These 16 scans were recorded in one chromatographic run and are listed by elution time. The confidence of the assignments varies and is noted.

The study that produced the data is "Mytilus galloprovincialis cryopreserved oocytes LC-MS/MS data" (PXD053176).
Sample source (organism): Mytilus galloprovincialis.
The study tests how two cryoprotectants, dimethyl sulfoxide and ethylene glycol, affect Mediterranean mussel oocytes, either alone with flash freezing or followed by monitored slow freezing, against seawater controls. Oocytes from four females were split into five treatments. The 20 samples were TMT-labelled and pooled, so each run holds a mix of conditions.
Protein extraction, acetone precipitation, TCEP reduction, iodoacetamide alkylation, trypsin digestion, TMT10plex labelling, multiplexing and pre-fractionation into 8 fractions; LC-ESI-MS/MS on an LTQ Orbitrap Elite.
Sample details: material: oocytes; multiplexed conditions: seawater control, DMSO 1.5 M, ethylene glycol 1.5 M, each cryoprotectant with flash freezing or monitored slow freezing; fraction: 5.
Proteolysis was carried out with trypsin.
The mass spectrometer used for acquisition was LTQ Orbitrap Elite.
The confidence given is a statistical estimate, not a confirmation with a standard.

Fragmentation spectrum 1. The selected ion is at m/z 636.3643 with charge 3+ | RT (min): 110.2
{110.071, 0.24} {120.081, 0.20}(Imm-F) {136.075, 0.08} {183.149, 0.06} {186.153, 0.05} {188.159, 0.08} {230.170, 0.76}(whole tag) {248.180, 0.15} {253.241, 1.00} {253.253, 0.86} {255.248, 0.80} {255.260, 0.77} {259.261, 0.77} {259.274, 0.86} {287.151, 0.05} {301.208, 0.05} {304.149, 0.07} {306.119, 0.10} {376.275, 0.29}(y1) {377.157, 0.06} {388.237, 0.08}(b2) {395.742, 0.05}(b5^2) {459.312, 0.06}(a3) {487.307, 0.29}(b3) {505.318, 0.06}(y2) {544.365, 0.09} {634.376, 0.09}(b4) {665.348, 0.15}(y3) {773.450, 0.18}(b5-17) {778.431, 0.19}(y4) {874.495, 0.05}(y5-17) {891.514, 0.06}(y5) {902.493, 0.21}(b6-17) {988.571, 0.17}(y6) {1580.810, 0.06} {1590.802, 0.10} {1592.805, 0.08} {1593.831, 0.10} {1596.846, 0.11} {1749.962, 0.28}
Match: [+229.1629]-GTVFREPILC[+57.0215]EK[+229.1629]
Confidence: 99%
Competing matches: -
Monoisotopic mass: 1906.0752 Da
Bonds covered: 10 of 11
Peptide ends: one end was not made by the enzyme

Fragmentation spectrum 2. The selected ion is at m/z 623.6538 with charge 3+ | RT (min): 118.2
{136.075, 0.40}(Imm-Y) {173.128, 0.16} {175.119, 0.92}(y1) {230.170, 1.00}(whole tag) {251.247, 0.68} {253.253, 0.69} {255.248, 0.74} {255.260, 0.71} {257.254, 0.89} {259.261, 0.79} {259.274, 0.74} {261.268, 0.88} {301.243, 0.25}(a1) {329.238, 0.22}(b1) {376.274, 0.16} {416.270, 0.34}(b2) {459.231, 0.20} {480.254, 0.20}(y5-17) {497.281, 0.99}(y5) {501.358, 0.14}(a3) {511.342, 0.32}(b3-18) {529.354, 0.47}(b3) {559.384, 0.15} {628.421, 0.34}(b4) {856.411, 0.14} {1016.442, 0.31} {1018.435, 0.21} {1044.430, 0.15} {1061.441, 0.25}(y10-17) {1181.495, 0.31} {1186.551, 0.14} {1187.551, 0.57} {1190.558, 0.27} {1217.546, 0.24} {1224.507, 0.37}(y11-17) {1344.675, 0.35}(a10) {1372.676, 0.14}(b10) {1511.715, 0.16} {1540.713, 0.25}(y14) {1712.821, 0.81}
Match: [+229.1629]-VSLVYGQMNEPPGAR with a sodium ion in place of a proton (+21.982 Da); the site is not settled
Confidence: 40%
Competing matches: -

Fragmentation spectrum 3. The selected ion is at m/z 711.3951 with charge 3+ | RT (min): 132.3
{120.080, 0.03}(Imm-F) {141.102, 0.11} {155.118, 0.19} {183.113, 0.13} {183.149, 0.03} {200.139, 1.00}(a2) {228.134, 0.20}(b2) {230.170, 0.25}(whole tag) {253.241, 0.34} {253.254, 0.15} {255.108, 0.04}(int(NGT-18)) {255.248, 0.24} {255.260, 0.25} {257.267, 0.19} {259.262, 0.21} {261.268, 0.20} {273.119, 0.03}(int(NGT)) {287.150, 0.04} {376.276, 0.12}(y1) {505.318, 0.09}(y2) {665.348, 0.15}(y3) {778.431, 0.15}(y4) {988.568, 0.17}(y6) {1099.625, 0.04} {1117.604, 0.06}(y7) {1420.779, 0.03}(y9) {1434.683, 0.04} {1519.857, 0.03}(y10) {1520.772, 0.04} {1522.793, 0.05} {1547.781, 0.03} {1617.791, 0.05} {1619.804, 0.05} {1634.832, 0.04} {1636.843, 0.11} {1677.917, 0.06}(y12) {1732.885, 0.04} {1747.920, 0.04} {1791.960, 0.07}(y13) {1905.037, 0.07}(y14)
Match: NILNGTVFREPILC[+57.0215]EK[+229.1629]
Confidence: 99%
Competing matches: -
Monoisotopic mass: 2131.1663 Da
Bonds covered: 11 of 15

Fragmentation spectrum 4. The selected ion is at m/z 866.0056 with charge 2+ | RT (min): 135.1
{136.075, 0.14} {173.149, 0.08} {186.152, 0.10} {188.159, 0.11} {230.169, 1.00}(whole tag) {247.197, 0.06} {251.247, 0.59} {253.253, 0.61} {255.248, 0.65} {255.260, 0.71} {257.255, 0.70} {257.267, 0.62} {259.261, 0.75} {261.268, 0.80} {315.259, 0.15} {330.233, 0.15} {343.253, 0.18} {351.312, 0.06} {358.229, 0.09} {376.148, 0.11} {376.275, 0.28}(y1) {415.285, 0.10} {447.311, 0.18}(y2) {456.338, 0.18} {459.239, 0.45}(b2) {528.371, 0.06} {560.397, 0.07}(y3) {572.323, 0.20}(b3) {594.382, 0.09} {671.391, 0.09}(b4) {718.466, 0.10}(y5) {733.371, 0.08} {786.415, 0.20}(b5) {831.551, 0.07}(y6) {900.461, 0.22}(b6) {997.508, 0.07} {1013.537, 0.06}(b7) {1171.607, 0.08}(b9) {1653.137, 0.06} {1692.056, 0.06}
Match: [+229.1629]-NDLVN[+0.9840]NLGTIAK[+229.1629]
Confidence: 95%
Competing matches: -
Monoisotopic mass: 1729.9980 Da
Bonds covered: 9 of 11

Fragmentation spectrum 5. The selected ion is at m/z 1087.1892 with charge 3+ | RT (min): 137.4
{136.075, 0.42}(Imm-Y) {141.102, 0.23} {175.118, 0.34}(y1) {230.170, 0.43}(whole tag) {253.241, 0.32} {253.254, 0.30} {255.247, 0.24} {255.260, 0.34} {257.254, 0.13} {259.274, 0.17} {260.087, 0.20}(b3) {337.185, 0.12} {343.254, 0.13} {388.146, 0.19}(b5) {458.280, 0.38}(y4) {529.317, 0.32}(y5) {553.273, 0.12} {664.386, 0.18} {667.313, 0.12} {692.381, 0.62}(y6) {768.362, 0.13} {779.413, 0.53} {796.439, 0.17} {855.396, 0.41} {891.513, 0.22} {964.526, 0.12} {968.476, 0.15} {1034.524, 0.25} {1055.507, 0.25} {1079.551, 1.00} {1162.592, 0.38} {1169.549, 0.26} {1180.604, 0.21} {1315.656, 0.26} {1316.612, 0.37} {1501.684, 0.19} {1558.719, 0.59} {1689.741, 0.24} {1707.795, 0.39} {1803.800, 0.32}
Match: SGDAGIVDMTPSK[+229.1629]PMC[+57.0215]VESFQTYAP[+15.9949]LGR
Confidence: 30%
Competing matches: -

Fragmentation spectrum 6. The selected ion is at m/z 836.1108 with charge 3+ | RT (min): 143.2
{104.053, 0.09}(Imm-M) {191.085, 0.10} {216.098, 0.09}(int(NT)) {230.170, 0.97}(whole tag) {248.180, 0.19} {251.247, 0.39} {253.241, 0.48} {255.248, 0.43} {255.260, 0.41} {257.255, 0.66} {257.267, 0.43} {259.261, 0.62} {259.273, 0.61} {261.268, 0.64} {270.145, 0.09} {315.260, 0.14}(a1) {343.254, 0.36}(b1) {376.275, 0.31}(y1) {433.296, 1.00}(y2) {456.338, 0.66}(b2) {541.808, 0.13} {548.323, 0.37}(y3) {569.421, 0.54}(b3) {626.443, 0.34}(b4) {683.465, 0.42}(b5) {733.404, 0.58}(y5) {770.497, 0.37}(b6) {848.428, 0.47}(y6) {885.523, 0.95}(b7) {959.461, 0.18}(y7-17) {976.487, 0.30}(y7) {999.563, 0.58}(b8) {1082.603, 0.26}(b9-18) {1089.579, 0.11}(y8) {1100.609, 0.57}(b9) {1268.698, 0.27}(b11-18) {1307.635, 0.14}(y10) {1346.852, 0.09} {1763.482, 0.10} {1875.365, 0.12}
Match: [+229.1629]-IILGGSDNTVSMIQDGQN[+0.9840]GK[+229.1629]
Confidence: 99%
Competing matches: -
Monoisotopic mass: 2505.3150 Da
Bonds covered: 17 of 19
Organism: Mytilus galloprovincialis

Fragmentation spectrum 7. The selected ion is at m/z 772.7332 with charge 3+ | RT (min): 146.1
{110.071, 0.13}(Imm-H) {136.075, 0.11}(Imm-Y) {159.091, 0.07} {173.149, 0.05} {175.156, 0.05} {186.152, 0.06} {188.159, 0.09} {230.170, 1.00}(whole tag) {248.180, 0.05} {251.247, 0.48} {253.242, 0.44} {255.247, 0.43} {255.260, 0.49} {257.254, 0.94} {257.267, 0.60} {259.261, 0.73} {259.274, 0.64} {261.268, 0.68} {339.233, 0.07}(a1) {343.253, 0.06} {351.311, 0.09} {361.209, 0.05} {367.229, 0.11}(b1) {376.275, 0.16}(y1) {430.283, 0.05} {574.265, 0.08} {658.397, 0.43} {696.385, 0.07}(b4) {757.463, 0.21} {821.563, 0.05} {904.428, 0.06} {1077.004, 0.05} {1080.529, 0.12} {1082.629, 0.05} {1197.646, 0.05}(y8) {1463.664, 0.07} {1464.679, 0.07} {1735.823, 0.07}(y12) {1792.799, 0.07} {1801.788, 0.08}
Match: [+229.1629]-HTIDEYMTSLEQLQK[+229.1629] and a sodium ion in place of a proton (+21.982 Da), position not fixed by the fragments
Confidence: 30%
Competing matches: -

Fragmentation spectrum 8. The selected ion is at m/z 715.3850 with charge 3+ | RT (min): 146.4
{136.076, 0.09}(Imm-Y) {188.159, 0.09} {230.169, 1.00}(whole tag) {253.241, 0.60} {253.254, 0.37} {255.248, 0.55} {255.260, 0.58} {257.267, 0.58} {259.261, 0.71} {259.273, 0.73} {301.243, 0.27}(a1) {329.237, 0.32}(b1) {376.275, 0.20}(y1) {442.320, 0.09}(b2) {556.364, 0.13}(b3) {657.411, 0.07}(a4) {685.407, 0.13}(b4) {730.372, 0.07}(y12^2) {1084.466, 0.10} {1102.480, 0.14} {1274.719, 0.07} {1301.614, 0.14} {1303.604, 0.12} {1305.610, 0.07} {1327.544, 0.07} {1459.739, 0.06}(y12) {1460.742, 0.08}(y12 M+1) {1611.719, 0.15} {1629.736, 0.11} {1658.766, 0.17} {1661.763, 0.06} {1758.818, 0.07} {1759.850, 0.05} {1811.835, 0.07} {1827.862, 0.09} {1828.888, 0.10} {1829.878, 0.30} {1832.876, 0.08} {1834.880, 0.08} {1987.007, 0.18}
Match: [+229.1629]-VINEPTAAALAYGMDK[+229.1629] plus a sodium ion in place of a proton (+21.982 Da), site not determined
Confidence: 40%
Competing matches: -

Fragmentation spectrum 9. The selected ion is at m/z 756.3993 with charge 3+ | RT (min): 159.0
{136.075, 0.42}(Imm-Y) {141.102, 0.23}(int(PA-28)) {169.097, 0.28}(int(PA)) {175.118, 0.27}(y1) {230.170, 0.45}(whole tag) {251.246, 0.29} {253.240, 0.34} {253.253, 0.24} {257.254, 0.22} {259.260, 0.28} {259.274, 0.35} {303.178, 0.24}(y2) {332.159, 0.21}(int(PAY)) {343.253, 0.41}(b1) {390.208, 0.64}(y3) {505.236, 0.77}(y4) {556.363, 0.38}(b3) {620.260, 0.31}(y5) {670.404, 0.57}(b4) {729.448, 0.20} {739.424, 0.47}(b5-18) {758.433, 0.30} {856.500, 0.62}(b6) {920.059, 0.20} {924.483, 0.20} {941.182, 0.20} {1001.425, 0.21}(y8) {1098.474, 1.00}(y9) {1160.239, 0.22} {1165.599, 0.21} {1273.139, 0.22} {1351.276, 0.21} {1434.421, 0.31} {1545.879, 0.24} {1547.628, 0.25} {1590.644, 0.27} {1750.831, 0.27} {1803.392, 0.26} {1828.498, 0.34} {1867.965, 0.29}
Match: [+229.1629]-LVNNSVITVPAYFN[+0.9840]DSQR
Confidence: 99%
Competing matches: -
Monoisotopic mass: 2266.1797 Da
Bonds covered: 11 of 17

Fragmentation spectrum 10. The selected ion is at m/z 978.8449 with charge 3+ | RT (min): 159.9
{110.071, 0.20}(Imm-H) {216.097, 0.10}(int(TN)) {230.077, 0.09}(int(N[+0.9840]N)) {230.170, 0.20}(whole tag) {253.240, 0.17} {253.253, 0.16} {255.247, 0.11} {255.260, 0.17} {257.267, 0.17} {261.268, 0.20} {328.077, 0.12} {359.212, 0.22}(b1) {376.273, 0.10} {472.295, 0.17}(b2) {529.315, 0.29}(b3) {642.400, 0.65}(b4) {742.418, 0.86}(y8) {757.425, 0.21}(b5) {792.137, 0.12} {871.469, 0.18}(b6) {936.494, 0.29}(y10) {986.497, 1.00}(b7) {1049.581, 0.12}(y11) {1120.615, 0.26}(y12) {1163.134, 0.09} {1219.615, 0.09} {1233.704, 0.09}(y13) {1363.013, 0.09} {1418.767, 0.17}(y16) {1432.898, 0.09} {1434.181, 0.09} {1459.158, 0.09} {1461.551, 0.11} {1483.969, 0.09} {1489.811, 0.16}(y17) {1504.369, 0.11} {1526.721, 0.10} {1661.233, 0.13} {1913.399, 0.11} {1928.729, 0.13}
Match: [+229.1629]-ELGLN[+0.9840]NDITNMAGGAIALGHPLAASGAR
Confidence: 95%
Competing matches: -
Monoisotopic mass: 2933.5232 Da
Bonds covered: 14 of 27

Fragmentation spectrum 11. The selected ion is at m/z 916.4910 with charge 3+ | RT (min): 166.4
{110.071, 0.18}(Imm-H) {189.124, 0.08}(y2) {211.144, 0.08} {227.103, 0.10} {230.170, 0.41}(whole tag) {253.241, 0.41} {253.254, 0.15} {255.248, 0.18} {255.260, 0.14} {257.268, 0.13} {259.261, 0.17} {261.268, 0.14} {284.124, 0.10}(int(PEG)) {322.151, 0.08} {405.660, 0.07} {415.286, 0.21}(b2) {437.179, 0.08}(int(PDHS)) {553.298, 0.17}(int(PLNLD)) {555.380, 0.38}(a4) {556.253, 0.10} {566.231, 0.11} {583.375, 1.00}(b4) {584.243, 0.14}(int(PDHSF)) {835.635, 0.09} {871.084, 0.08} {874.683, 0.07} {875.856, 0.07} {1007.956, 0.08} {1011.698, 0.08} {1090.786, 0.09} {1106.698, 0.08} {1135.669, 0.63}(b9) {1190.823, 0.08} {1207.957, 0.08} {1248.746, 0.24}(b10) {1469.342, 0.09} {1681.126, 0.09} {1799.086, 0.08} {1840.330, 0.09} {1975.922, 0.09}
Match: [+229.1629]-KGPAPLNLDIPDHSFPEGTMLVIG
Confidence: 55%
Competing matches: K[+229.1629]GPAPLNLDIPDHSFPEGTMLVIG (5%)

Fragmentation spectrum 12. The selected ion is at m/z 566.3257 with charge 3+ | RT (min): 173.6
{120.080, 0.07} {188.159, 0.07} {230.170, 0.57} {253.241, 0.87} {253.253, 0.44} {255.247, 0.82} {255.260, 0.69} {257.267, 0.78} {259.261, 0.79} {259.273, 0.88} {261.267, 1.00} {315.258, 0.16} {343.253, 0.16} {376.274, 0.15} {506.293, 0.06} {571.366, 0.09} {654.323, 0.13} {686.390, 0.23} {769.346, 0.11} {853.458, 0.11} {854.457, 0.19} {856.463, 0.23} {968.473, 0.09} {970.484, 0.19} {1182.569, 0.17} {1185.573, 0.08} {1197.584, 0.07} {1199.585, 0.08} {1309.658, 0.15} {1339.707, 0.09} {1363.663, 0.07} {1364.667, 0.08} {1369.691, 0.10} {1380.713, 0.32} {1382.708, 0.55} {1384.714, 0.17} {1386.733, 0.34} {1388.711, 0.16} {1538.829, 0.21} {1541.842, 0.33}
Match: none found

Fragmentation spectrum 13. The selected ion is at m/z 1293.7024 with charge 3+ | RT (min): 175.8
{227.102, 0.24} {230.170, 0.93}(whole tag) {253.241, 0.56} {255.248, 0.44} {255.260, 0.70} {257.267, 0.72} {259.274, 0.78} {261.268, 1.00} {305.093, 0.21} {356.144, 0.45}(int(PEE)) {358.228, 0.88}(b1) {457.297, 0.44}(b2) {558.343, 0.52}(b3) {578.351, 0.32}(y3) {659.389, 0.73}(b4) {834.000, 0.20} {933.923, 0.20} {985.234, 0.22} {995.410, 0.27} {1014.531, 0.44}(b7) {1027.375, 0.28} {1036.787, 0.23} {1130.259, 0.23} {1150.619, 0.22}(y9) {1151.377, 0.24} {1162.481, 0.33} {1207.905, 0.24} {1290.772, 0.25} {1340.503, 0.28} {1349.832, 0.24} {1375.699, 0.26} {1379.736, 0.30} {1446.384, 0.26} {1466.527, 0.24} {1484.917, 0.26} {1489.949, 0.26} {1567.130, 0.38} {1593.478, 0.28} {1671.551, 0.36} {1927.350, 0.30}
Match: [+229.1629]-QVTTPEEISQVATISANGDK[+229.1629]TVGSLISDAMK[+229.1629] with an M+1 precursor
Confidence: 45%
Competing matches: [+229.1629]-QVTTPEEISQVATISAN[+0.9840]GDK[+229.1629]TVGSLISDAMK[+229.1629] (15%)

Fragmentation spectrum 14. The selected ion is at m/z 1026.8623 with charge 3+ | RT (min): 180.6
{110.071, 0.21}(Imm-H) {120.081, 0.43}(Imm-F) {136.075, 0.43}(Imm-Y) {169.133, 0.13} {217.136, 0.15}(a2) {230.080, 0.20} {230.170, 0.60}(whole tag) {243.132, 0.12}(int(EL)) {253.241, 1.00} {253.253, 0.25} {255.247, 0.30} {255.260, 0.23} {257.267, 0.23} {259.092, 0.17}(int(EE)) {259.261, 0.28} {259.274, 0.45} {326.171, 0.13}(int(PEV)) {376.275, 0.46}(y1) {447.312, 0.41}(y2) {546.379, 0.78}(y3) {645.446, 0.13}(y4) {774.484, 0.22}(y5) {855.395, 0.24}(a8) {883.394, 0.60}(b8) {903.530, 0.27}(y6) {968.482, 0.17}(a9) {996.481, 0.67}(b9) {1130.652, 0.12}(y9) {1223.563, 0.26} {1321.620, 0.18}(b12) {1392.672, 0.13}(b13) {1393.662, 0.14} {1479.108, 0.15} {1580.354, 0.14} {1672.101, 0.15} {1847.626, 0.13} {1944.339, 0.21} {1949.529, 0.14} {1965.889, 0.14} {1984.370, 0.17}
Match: IMSGELDHLPEVAFYM[+15.9949]VGGIEEVVAK[+229.1629]
Confidence: 90%
Competing matches: -
Monoisotopic mass: 3077.5656 Da
Bonds covered: 11 of 25

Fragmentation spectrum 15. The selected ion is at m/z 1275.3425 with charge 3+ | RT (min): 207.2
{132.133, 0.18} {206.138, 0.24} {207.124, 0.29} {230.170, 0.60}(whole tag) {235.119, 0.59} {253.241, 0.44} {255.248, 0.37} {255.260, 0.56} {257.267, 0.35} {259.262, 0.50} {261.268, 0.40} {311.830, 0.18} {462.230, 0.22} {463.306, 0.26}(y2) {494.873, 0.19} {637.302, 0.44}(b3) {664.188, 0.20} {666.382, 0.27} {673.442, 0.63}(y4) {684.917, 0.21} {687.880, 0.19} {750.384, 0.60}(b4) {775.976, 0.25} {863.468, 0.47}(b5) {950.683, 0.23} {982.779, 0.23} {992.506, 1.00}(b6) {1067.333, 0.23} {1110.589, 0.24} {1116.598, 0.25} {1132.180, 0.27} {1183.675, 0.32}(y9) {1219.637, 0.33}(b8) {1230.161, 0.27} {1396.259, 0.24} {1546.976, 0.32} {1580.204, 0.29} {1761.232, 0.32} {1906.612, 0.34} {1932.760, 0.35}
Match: [+229.1629]-YDELIEINLSELEPHVNGPFTPDLANPISK[+229.1629] with an M+1 precursor
Confidence: 80%
Competing matches: [+229.1629]-YDELIEINLSELEPHVN[+0.9840]GPFTPDLANPISK[+229.1629] (5%)
Organism: Mytilus galloprovincialis

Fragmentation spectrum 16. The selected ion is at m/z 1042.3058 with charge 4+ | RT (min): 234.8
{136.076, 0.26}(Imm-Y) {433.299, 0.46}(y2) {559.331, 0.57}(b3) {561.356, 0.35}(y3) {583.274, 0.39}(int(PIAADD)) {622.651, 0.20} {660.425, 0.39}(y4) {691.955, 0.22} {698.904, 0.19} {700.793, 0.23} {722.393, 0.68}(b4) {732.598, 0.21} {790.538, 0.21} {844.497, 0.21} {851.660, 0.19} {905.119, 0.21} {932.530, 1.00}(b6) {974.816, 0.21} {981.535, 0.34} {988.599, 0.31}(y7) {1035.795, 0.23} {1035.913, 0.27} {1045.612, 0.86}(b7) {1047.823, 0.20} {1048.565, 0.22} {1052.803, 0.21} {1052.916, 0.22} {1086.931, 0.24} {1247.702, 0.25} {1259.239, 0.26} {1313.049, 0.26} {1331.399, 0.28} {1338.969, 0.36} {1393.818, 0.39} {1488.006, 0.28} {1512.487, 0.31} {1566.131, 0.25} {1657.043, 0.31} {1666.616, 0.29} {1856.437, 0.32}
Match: [+229.1629]-VTEYPIIPIAADDIVDTNGAGDAFVGGYLSQLVQGK[+229.1629] with an M+1 precursor
Confidence: 50%
Competing matches: [+229.1629]-VTEYPIIPIAADDIVDTN[+0.9840]GAGDAFVGGYLSQLVQGK[+229.1629] (10%)